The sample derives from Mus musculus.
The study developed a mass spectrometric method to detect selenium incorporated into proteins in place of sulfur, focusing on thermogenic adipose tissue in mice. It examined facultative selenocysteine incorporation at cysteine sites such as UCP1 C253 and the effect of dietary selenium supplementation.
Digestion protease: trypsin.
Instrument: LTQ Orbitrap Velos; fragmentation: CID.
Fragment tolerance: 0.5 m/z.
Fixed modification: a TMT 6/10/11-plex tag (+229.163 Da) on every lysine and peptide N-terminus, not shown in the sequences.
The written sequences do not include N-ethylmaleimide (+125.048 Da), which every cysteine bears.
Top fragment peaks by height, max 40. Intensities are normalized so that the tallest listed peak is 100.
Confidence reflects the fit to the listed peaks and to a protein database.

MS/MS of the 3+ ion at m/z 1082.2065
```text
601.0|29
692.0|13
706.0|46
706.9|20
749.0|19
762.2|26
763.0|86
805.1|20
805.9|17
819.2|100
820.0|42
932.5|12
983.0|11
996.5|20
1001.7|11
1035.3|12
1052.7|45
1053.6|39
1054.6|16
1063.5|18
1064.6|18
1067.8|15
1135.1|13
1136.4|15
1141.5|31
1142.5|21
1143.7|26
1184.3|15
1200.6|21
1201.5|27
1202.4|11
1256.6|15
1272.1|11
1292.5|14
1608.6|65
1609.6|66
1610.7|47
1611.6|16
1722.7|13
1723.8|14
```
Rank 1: FCQQAMHPLILPQELPCSVVCQR [very likely, 90%]
Molecular formula: C141[13C]4H227N36[15N]O39S4 | Calculated mass: 3243.5904 Da | Mass error: +2.2 ppm | Bonds covered: 7 of 22 | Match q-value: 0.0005 | Protein: 8-oxo-dGDP phosphatase NUDT18 (Nudt18, Q3U2V3) | Protein positions: 169-191 | Species: Mus musculus | Measured neutral mass: 3243.598 Da | Order not shown by the fragments: F1-Q3, Q4-A5, P8-L9, P12-L15, P16-R23
Peak annotations:
601.0: b7^2+
706.0: b9^2+
805.1: y12^2+
819.2: b11^2+
932.5: b5
1052.7: b15^2+
1063.5: b6
1141.5: y8
1142.5: y8 isotope
1200.6: b7
1256.6: y20^2+
1608.6: y12
1609.6: y12 isotope